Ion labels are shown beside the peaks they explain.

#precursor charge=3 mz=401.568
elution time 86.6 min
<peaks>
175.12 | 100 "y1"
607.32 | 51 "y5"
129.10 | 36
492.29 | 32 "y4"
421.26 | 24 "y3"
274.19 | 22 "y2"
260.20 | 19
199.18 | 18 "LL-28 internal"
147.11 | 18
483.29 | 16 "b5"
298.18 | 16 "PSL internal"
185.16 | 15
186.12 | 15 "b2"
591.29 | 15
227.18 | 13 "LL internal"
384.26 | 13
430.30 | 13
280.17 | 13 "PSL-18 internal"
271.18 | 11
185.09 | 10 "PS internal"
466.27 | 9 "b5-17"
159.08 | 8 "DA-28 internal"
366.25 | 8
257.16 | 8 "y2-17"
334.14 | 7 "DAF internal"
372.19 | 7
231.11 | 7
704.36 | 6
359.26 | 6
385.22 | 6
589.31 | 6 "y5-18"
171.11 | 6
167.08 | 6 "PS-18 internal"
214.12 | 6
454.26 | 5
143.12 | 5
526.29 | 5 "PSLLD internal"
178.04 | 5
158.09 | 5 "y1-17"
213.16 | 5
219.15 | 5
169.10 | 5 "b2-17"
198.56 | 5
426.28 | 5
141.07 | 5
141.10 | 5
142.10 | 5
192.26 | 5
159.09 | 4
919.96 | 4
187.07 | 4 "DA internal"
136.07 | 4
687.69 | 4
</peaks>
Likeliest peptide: GKPSLLDAFVR, firm
Modifications: none
Chemical formula: C55H91N15O15
Theoretical neutral mass: 1201.6819 Da
Share of listed intensity explained: 60%
From protein: Transmembrane protein (Rmet_1074, Q1LPG6)
Order not shown by the fragments: G1-K2, P3-L5

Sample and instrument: The sample was sourced from Cupriavidus metallidurans CH34. Peptides were generated by digestion with trypsin. Acquisition details: instrument Orbitrap Exploris 480, fragmentation HCD.